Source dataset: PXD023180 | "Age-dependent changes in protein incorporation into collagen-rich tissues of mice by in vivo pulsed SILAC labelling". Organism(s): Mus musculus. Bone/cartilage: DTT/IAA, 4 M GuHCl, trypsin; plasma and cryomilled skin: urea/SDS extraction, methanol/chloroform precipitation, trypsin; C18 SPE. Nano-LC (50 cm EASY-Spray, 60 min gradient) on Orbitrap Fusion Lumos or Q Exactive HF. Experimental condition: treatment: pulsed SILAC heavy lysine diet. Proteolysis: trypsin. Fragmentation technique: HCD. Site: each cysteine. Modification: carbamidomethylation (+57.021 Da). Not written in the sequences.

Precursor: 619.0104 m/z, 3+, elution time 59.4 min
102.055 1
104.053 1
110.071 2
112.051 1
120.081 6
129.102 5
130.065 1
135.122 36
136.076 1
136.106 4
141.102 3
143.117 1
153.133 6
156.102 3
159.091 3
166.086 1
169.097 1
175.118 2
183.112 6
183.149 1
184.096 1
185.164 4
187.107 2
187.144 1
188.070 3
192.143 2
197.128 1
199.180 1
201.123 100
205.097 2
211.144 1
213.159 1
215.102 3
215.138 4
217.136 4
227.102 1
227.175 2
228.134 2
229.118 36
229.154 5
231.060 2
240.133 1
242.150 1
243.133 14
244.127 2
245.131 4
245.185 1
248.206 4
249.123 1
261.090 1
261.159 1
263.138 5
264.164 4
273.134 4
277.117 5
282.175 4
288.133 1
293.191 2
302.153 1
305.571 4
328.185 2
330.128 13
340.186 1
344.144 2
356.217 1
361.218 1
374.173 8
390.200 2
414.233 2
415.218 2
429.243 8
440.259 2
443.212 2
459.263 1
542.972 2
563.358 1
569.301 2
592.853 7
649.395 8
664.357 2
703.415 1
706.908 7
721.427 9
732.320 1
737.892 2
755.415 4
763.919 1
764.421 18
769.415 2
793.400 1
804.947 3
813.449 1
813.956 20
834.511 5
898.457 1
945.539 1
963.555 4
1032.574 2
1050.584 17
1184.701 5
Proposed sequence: DLVDDLK(+6)SELTGK(+6)FEK(+6)
How sure: high
Mods: a heavy SILAC label on K7, a heavy SILAC label on K13 and a heavy SILAC label on K16
Monoisotopic mass: 1854.0120 Da
Precursor mass error: -1.4 ppm
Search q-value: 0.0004
From protein: Annexin A5 (Anxa5, P48036)
Protein positions: 62-77
Species: Mus musculus
Fragment ions: y1 = 153.133, y2 = 282.175, y3 = 429.243, y4 = 563.358, y6 = 721.427, y6²⁺ = 361.218, y7 = 834.511, y8 = 963.555, y9 = 1050.584, y10 = 1184.701, y10²⁺ = 592.853, y11²⁺ = 649.395, y12²⁺ = 706.908, y13²⁺ = 764.421, y14²⁺ = 813.956, y14³⁺ = 542.972, b2 = 229.118, b3 = 328.185, b4 = 443.212, y1-H2O = 135.122, y1-NH3 = 136.106, y2-H2O = 264.164, y6-H2O = 703.415, y8-H2O = 945.539, y9-H2O = 1032.574, y13-H2O²⁺ = 755.415, y14-H2O²⁺ = 804.947, a2 = 201.123, a4 = 415.218, int. LV-CO = 185.164, int. VD-CO = 187.107, int. LT-CO = 187.144, int. GK(+6) = 192.143, int. LT-H2O = 197.128, int. LV = 213.159, int. VD = 215.102, int. LT = 215.138, int. DD = 231.060, int. EL = 243.133, int. LK(+6) = 248.206, int. FE-CO = 249.123, int. FE = 277.117, int. TGK(+6) = 293.191, int. VDD = 330.128, int. DDL = 344.144, int. TGK(+6)F = 440.259, immonium E = 102.055, immonium F = 120.081